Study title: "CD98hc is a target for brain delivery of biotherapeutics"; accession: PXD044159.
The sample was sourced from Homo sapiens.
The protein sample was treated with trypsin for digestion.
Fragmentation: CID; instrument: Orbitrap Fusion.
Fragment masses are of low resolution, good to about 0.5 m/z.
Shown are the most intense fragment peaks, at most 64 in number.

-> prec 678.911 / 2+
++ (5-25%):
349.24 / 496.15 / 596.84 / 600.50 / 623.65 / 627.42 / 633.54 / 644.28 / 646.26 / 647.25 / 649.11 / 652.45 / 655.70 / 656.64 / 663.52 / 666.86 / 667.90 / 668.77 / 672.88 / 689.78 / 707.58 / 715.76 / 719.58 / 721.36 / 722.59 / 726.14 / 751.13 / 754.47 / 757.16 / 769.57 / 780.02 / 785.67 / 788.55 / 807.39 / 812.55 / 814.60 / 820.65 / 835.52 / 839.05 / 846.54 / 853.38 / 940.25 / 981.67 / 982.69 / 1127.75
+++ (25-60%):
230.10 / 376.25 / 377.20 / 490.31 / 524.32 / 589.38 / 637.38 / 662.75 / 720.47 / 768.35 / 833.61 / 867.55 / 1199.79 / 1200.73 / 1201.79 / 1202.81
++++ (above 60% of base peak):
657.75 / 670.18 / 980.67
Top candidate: [TMT6plex]-FFLMVNK[TMT6plex] - 99%
Modifications: a TMT 6/10/11-plex tag on the N-terminus and a TMT 6/10/11-plex tag on K7; Chemical formula: C60[13C]8H107N11[15N]2O13S; Matched intensity: 42%; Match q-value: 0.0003; Species: Homo sapiens; Order not fixed by the main ion series: none
Peak annotations:
parent-H2O 2+: 670.18
y6: 980.67
b4: 768.35
b3: 637.38
b2: 524.32
y5: 833.61
y2: 490.31
b1: 377.20
y4: 720.47
b5: 867.55
y3: 589.38
y1: 376.25
y4 M+1: 721.36
y6 M+1: 981.67
a1: 349.24